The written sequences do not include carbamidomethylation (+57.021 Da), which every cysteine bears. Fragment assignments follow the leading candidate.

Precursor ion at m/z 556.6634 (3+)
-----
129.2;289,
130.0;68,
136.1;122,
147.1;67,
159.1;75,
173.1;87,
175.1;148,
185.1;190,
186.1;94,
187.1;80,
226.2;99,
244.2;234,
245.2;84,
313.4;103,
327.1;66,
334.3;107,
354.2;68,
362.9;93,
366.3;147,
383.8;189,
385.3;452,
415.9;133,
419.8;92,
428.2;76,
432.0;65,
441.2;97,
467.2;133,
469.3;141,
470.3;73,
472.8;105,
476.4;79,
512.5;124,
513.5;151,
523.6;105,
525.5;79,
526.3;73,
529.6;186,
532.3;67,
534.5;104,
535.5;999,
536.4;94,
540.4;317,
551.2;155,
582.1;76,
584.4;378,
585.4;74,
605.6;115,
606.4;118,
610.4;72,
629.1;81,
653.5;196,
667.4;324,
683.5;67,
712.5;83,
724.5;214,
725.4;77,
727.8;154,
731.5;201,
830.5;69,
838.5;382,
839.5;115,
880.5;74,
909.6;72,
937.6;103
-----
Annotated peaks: [(175.1, "y1"), (362.9, "b7²⁺"), (366.3, "y6²⁺"), (385.3, "y3"), (415.9, "y7²⁺"), (419.8, "b8²⁺"), (441.2, "b4"), (469.3, "b9²⁺"), (472.8, "y8²⁺"), (513.5, "y4"), (540.4, "b5"), (584.4, "y5"), (585.4, "y5 M+1"), (653.5, "b6"), (724.5, "b7"), (725.4, "b7 M+1"), (731.5, "y6"), (830.5, "y7"), (838.5, "b8"), (839.5, "b8 M+1"), (937.6, "b9")]
Matches: {"GRLNVLANVM(+15.99)AKPLR": "very strong"}
Modifications: oxidation on M10
Theoretical neutral mass: 1666.9665 Da
Error: +1.1 ppm
Intensity explained: 39%
Backbone bonds with an ion: 10 of 14
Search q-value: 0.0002
Neutral mass: 1666.968 Da

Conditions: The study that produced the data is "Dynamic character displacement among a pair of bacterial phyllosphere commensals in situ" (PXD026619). The study covers Rhizobium sp. Leaf68 and Sphingomonas sp. Leaf257. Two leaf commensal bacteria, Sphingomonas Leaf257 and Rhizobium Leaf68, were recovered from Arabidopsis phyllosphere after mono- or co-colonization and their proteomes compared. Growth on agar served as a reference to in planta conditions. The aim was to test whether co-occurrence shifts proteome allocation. The protein sample was treated with trypsin for digestion. These are HCD spectra acquired on Orbitrap Fusion. Fragments were measured at unit resolution, so match them within 0.5 m/z.